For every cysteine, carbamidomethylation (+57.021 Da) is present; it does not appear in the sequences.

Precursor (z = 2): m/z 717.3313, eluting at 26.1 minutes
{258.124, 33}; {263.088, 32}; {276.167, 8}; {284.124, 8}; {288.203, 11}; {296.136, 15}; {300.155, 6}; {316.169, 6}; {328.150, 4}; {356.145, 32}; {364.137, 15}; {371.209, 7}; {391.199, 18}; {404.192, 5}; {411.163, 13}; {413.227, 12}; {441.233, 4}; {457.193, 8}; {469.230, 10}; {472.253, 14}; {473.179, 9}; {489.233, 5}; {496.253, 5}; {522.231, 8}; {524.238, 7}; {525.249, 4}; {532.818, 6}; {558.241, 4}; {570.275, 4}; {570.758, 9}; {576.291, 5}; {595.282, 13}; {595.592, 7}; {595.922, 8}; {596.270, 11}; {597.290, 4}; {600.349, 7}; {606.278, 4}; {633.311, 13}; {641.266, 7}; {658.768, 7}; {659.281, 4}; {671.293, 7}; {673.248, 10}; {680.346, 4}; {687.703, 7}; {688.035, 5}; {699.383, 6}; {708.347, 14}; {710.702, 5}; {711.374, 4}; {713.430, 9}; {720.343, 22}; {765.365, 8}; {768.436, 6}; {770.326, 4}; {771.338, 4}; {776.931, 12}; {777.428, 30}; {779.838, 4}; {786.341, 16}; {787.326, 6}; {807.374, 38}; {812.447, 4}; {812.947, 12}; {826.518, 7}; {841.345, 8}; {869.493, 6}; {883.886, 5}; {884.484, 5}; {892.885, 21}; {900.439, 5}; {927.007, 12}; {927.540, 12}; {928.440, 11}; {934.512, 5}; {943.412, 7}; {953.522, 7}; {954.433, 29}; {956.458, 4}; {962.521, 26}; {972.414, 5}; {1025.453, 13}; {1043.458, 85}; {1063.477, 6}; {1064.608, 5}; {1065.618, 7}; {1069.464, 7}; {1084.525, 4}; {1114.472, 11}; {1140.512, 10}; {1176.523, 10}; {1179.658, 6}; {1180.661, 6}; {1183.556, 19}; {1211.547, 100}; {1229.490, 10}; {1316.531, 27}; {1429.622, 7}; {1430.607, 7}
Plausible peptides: {"AWLAEHGYDPAFG": "99%"}
Molecular formula: C68H88N16O19
Calculated monoisotopic mass: 1432.6412 Da
Backbone bonds with an ion: 8 of 12
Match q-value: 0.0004
Precursor neutral mass: 1432.648 Da
Cleavage: one end was not made by the enzyme
Stretches of unproven order: A1-W2, A4-H6, F12-G13
Assignments: 391.199 [y4]; 1176.523 [y11]; 258.124 [b2]; 371.209 [b3]; 708.347 [b6]; 765.365 [b7]; 928.440 [b8]; 1043.458 [b9]; 522.231 [b9^2]; 1140.512 [b10]; 570.758 [b10^2]; 1211.547 [b11]; 606.278 [b11^2]; 1025.453 [b9-H2O]; 900.439 [a8]; 1183.556 [a11]; 284.124 [DPA internal]; 473.179 [HGYD internal]

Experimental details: The sample was sourced from Myxococcus xanthus. Cells with biotin 100 µM and cephalexin 35 µg/ml for 4 h; RIPA lysis, streptavidin bead enrichment, on-bead trypsin digest, C18 desalting; nanoLC C18 40 min gradient, Orbitrap Exploris 480, data-dependent acquisition. Sample details: material: cells; treatment: biotin 100 µM and cephalexin 35 µg/ml; time: 4 h; medium: 1% CTT liquid medium; extract: streptavidin enrichment of biotinylated proteins, on-bead tryptic digest. Enzyme used for proteolysis: trypsin. Acquisition details: instrument Orbitrap Exploris 480, fragmentation HCD.